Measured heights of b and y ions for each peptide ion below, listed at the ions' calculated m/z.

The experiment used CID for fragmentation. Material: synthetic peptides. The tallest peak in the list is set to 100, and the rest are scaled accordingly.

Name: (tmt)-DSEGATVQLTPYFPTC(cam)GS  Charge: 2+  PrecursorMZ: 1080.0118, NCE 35
345.197 ... 1 "b1"; 521.202 ... 16 "y5"
668.271 ... 13 "y6"; 689.330 ... 2 "b5"
790.378 ... 2 "b6"; 831.334 ... 1 "y7"
889.446 ... 20 "b7"; 928.387 ... 99 "y8"
1017.505 ... 7 "b8"; 1029.435 ... 26 "y9"
1130.589 ... 29 "b9"; 1142.519 ... 4 "y10"
1231.637 ... 100 "b10"; 1270.577 ... 17 "y11"
1369.646 ... 1 "y12"; 1470.693 ... 1 "y13"
1491.753 ... 10 "b12"; 1638.821 ... 18 "b13"

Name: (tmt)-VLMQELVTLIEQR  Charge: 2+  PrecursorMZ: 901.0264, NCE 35
303.178 ... 18 "y2"; 329.239 ... 38 "b1"
432.220 ... 12 "y3"; 442.323 ... 39 "b2"
486.298 ... 4 "y8 2+"; 545.304 ... 15 "y4"
550.819 ... 1 "y9 2+"; 573.363 ... 39 "b3"
614.848 ... 3 "y10 2+"; 658.388 ... 19 "y5"
680.369 ... 2 "y11 2+"; 701.422 ... 37 "b4"
736.911 ... 7 "y12 2+"; 759.436 ... 55 "y6"
830.464 ... 60 "b5"; 858.504 ... 60 "y7"
943.548 ... 53 "b6"; 971.588 ... 45 "y8"
1042.617 ... 61 "b7"; 1100.631 ... 33 "y9"
1143.665 ... 31 "b8"; 1228.690 ... 44 "y10"
1256.749 ... 14 "b9"; 1359.730 ... 65 "y11"
1369.833 ... 19 "b10"; 1472.814 ... 100 "y12"
1498.875 ... 37 "b11"; 1626.934 ... 11 "b12"

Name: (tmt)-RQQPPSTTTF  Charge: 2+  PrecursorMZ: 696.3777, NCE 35
267.134 ... 7 "y2"; 368.182 ... 1 "y3"
386.271 ... 8 "b1"; 418.751 ... 5 "b5 2+"
462.267 ... 11 "b6 2+"; 512.790 ... 17 "b7 2+"
514.330 ... 9 "b2"; 556.261 ... 1 "y5"
563.314 ... 31 "b8 2+"; 613.838 ... 44 "b9 2+"
642.388 ... 79 "b3"; 653.314 ... 8 "y6"
739.441 ... 6 "b4"; 750.367 ... 100 "y7"
878.425 ... 1 "y8"; 923.526 ... 5 "b6"
1006.484 ... 3 "y9"; 1024.574 ... 6 "b7"
1125.621 ... 6 "b8"; 1226.669 ... 1 "b9"

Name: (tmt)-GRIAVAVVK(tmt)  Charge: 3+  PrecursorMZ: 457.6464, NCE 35
188.642 ... 6 "y1 2+"; 222.150 ... 17 "b2 2+"
238.176 ... 2 "y2 2+"; 278.692 ... 8 "b3 2+"
287.192 ... 9 "b1"; 287.710 ... 4 "y3 2+"
314.211 ... 18 "b4 2+"; 323.228 ... 2 "y4 2+"
363.745 ... 23 "b5 2+"; 372.763 ... 8 "y5 2+"
376.276 ... 85 "y1"; 399.263 ... 53 "b6 2+"
408.281 ... 100 "y6 2+"; 443.293 ... 41 "b2"
448.798 ... 58 "b7 2+"; 464.823 ... 4 "y7 2+"
475.344 ... 97 "y2"; 498.332 ... 21 "b8 2+"
542.874 ... 7 "y8 2+"; 574.413 ... 44 "y3"
627.414 ... 6 "b4"; 645.450 ... 29 "y4"
726.482 ... 6 "b5"; 744.518 ... 6 "y5"
797.519 ... 11 "b6"; 815.555 ... 4 "y6"
896.588 ... 6 "b7"; 928.639 ... 2 "y7"
995.656 ... 7 "b8"

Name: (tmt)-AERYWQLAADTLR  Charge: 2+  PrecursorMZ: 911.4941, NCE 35
288.203 ... 2 "y2"; 301.207 ... 3 "b1"
389.251 ... 48 "y3"; 430.250 ... 6 "b2"
504.278 ... 3 "y4"; 532.280 ... 5 "b6 2+"
575.315 ... 5 "y5"; 586.351 ... 5 "b3"
588.822 ... 5 "b7 2+"; 624.340 ... 7 "b8 2+"
646.352 ... 5 "y6"; 659.859 ... 4 "b9 2+"
696.873 ... 32 "y11 2+"; 717.372 ... 55 "b10 2+"
749.414 ... 2 "b4"; 759.436 ... 23 "y7"
761.394 ... 6 "y12 2+"; 767.896 ... 21 "b11 2+"
824.438 ... 26 "b12 2+"; 887.495 ... 3 "y8"
935.494 ... 3 "b5"; 1063.552 ... 8 "b6"
1073.574 ... 10 "y9"; 1176.636 ... 5 "b7"
1236.637 ... 14 "y10"; 1247.673 ... 6 "b8"
1318.711 ... 7 "b9"; 1392.738 ... 2 "y11"
1433.737 ... 100 "b10"; 1534.785 ... 2 "b11"
1647.869 ... 14 "b12"

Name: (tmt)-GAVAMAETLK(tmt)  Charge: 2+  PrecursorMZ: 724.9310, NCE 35
287.192 ... 15 "b1"; 358.229 ... 47 "b2"
376.276 ... 64 "y1"; 457.297 ... 61 "b3"
489.360 ... 34 "y2"; 528.334 ... 70 "b4"
546.320 ... 11 "y8 2+"; 590.407 ... 78 "y3"
659.375 ... 81 "b5"; 719.450 ... 21 "y4"
730.412 ... 14 "b6"; 790.487 ... 91 "y5"
859.455 ... 75 "b7"; 921.528 ... 65 "y6"
960.502 ... 33 "b8"; 992.565 ... 100 "y7"
1073.586 ... 21 "b9"; 1091.633 ... 53 "y8"
1162.670 ... 9 "y9"

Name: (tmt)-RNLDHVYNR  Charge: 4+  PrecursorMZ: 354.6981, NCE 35
175.119 ... 17 "y1"; 193.639 ... 2 "b1 2+"
226.616 ... 1 "y3 2+"; 230.122 ... 5 "y5 3+"
250.661 ... 1 "b2 2+"; 268.465 ... 2 "y6 3+"
276.150 ... 12 "y4 2+"; 289.162 ... 28 "y2"
306.159 ... 2 "y7 3+"; 307.203 ... 4 "b3 2+"
322.189 ... 5 "b6 3+"; 344.680 ... 4 "y5 2+"
364.716 ... 39 "b4 2+"; 376.543 ... 3 "b7 3+"
386.271 ... 2 "b1"; 402.193 ... 3 "y6 2+"
414.558 ... 6 "b8 3+"; 433.246 ... 100 "b5 2+"
452.225 ... 46 "y3"; 458.735 ... 3 "y7 2+"
482.780 ... 10 "b6 2+"; 500.314 ... 5 "b2"
515.757 ... 2 "y8 2+"; 551.294 ... 7 "y4"
564.312 ... 2 "b7 2+"

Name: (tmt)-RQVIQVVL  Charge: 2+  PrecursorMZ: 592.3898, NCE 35
231.170 ... 3 "y2"; 363.745 ... 4 "b4 2+"
386.271 ... 2 "b1"; 427.774 ... 100 "b5 2+"
458.297 ... 1 "y4"; 477.308 ... 88 "b6 2+"
514.330 ... 5 "b2"; 526.843 ... 85 "b7 2+"
571.381 ... 1 "y5"; 613.398 ... 3 "b3"
726.482 ... 9 "b4"; 854.541 ... 15 "b5"
953.609 ... 18 "b6"; 1052.678 ... 1 "b7"

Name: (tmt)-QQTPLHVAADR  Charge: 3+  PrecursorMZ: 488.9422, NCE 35
175.119 ... 19 "y1"; 290.146 ... 2 "y2"
334.677 ... 64 "y6 2+"; 358.229 ... 10 "b1"
361.183 ... 11 "y3"; 391.219 ... 2 "y7 2+"
432.220 ... 96 "y4"; 439.746 ... 11 "y8 2+"
467.769 ... 80 "b6 2+"; 517.303 ... 46 "b7 2+"
531.289 ... 100 "y5"; 552.822 ... 20 "b8 2+"
554.299 ... 3 "y10 2+"; 587.335 ... 37 "b3"
588.340 ... 16 "b9 2+"; 645.854 ... 67 "b10 2+"
668.347 ... 41 "y6"; 781.432 ... 5 "y7"
797.472 ... 85 "b5"; 878.484 ... 9 "y8"
934.531 ... 1 "b6"

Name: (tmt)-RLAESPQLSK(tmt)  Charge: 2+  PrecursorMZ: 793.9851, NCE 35
376.276 ... 27 "y1"; 386.271 ... 16 "b1"
401.255 ... 1 "y5 2+"; 442.264 ... 1 "b6 2+"
463.308 ... 27 "y2"; 499.355 ... 4 "b2"
506.293 ... 4 "b7 2+"; 509.293 ... 1 "y7 2+"
562.835 ... 3 "b8 2+"; 570.393 ... 17 "b3"
576.392 ... 17 "y3"; 606.351 ... 3 "b9 2+"
699.435 ... 88 "b4"; 704.450 ... 5 "y4"
786.467 ... 57 "b5"; 801.503 ... 32 "y5"
883.520 ... 1 "b6"; 888.535 ... 100 "y6"
1011.578 ... 11 "b7"; 1017.578 ... 8 "y7"
1088.615 ... 14 "y8"; 1124.662 ... 17 "b8"
1201.699 ... 32 "y9"; 1211.695 ... 16 "b9"

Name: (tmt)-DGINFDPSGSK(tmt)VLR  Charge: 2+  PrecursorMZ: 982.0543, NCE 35
345.197 ... 3 "b1"; 402.219 ... 2 "b2"
515.303 ... 3 "b3"; 536.837 ... 13 "y8 2+"
629.346 ... 4 "b4"; 776.414 ... 4 "b5"
809.959 ... 26 "y13 2+"; 838.456 ... 2 "b12 2+"
888.583 ... 1 "y6"; 891.441 ... 89 "b6"
894.998 ... 2 "b13 2+"; 1072.668 ... 100 "y8"
1075.526 ... 1 "b8"; 1187.695 ... 3 "y9"
1334.763 ... 2 "y10"; 1448.806 ... 2 "y11"
1618.911 ... 3 "y13"; 1788.990 ... 1 "b13"

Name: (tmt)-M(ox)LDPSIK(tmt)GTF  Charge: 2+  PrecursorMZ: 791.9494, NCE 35
377.206 ... 3 "b1"; 490.290 ... 2 "b2"
605.317 ... 48 "b3"; 630.375 ... 7 "b7 2+"
658.886 ... 3 "b8 2+"; 681.413 ... 6 "y4"
709.410 ... 10 "b9 2+"; 902.485 ... 2 "b6"
978.582 ... 100 "y7"; 1093.609 ... 5 "y8"
1206.693 ... 4 "y9"

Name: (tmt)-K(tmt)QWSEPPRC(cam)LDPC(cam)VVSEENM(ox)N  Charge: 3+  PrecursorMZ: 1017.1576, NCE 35
559.324 ... 6 "b5 2+"; 587.428 ... 1 "b1"
734.427 ... 1 "b8 2+"; 739.256 ... 7 "y6"
814.443 ... 1 "b9 2+"; 838.325 ... 2 "y7"
870.985 ... 3 "b10 2+"; 901.566 ... 1 "b3"
918.390 ... 2 "y15 2+"; 928.498 ... 100 "b11 2+"
937.393 ... 4 "y8"; 966.916 ... 2 "y16 2+"
977.024 ... 1 "b12 2+"; 1057.040 ... 2 "b13 2+"
1106.574 ... 16 "b14 2+"; 1117.641 ... 9 "b5"
1156.108 ... 30 "b15 2+"; 1194.477 ... 19 "y10"
1199.624 ... 4 "b16 2+"; 1264.146 ... 8 "b17 2+"
1328.667 ... 10 "b18 2+"; 1385.688 ... 4 "b19 2+"
1855.989 ... 2 "b11"

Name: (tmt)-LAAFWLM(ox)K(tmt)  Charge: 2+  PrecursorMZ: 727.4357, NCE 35
343.254 ... 51 "b1"; 376.276 ... 39 "y1"
411.741 ... 2 "y4 2+"; 414.291 ... 58 "b2"
485.328 ... 92 "b3"; 523.311 ... 40 "y2"
632.397 ... 100 "b4"; 636.395 ... 44 "y3"
818.476 ... 55 "b5"; 822.474 ... 60 "y4"
931.560 ... 52 "b6"; 969.543 ... 47 "y5"
1040.580 ... 38 "y6"; 1078.596 ... 22 "b7"
1111.617 ... 66 "y7"